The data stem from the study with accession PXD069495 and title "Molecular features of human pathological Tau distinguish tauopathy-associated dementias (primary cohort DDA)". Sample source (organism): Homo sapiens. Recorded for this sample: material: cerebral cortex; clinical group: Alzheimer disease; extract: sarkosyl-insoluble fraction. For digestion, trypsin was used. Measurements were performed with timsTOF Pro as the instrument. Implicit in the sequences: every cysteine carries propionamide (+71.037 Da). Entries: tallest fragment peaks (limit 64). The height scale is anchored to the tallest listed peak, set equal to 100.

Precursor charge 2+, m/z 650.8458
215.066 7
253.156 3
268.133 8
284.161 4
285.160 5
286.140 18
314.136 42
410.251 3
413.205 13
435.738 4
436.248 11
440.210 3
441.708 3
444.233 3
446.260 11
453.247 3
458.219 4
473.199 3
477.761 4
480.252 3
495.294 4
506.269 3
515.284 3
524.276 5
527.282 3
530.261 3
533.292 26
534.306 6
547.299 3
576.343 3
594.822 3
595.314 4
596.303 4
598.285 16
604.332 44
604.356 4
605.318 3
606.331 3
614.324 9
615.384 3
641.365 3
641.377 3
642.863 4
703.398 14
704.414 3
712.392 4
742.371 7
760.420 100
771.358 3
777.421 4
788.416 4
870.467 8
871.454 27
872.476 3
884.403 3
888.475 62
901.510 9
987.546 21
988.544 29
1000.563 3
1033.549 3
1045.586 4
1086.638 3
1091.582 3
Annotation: y8+ (760.42), y9+ (888.48), y6+ (604.33), b3+ (314.14), y9-NH3+ (871.45), y5+ (533.29), y10+ (987.55), a3+ (286.14), b6+ (598.29), y7+ (703.40), b4+ (413.21), y4+ (446.26), y9-H2O+ (870.47), b2+ (215.07), y9-H2O++ (435.74), y5-H2O+ (515.28)
Rank 1: [Formyl]-EGVVQGVASVAEK (90%)
Calculated mass: 1299.6670 Da; Precursor mass error: +7.7 ppm; Intensity explained: 66%; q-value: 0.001; Observed mass: 1299.677 Da